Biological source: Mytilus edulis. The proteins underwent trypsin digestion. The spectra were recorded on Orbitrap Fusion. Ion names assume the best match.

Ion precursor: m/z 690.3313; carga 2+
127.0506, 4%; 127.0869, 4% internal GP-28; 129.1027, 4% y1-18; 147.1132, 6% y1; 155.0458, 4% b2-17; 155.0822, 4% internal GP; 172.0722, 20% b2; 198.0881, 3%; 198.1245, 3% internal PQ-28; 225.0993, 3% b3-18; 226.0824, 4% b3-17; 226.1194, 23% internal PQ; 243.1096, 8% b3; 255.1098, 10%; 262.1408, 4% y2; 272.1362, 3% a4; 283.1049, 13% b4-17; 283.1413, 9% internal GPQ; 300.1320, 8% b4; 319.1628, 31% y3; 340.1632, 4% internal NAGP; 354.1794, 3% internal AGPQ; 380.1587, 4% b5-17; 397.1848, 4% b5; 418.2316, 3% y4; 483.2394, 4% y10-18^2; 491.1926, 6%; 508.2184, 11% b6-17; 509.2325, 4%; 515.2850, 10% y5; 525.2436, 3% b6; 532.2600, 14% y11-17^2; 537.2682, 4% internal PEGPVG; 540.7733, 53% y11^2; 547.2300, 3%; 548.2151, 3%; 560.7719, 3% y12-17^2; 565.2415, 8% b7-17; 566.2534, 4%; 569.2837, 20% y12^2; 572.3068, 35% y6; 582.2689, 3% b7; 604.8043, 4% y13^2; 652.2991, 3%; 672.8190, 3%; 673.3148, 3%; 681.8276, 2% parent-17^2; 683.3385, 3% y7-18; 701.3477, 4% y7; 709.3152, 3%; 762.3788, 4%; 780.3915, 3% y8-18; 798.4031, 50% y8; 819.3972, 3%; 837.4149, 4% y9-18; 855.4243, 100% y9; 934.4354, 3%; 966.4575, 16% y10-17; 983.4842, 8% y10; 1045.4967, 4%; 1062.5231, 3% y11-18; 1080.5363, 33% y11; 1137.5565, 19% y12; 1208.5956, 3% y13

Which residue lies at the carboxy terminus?
Lysine, symbol K.

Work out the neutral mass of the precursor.
Taking the proton mass 1.00728 off the m/z and then multiplying by 2 gives 1378.648 Da.

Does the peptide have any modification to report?
None.

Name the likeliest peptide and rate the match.
1. GNAGPQGPEGPVGDK, very high, 99%

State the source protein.
Nongradient byssal (O76271), residues 478 to 492; the same sequence is also encoded elsewhere (other genes: 1).

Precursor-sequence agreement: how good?
Calc. m/z 690.3311, error +0.2 ppm.

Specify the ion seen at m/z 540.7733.
The identity of the m/z 540.7733 peak is y11^2: the last 11 residues (PQGPEGPVGDK), charge 2+.

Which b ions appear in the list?
b2, b3, b4, b5, b6 and b7.